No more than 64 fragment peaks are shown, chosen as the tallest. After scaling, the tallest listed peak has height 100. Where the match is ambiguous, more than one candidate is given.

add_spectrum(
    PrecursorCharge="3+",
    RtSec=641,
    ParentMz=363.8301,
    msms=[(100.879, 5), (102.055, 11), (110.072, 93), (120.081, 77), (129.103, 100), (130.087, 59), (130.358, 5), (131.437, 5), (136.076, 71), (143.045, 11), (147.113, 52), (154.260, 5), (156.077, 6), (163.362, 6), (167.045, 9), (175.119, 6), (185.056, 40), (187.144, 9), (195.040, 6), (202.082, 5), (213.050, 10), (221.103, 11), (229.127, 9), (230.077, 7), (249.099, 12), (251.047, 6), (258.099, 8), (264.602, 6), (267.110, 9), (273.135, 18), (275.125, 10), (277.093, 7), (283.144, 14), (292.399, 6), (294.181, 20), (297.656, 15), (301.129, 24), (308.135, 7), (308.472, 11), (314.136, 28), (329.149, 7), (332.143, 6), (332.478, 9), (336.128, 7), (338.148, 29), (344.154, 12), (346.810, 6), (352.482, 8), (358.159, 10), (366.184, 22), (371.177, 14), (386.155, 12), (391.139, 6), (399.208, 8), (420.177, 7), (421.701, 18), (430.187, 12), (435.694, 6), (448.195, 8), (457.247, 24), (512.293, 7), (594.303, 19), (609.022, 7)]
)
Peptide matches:
#1 DNEHHYFK, probability 0.99
Mods: none
Theoretical neutral mass: 1088.4676 Da
Share of listed intensity explained: 65%
Bond coverage: 6 of 7
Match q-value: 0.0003
Species: Salmo salar
Precursor neutral mass: 1088.468 Da
Residues the ladder does not order: D1-N2
Ions assigned:
mz,ion
102.06,imm E
110.07,imm H
120.08,imm F
129.10,y1-18
130.09,y1-17
136.08,imm Y
147.11,y1
202.08,a2
213.05,b2-17
229.13,y3^2+
230.08,b2
249.10,internal EH-18
267.11,internal EH
273.14,internal HY-28
275.13,internal HH
294.18,y2
297.66,y4^2+
301.13,internal HY
358.16,prec-17^3+
366.18,y5^2+
421.70,y6-18^2+
448.20,internal HYF
457.25,y3
594.30,y4

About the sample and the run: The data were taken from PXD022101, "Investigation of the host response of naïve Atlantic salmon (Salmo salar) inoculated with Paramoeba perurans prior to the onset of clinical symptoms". The sample analysed here came from Salmo salar. Conditions of this sample: material: blood serum. Digestion was done with trypsin. The instrument was Q Exactive, and the fragmentation method was HCD.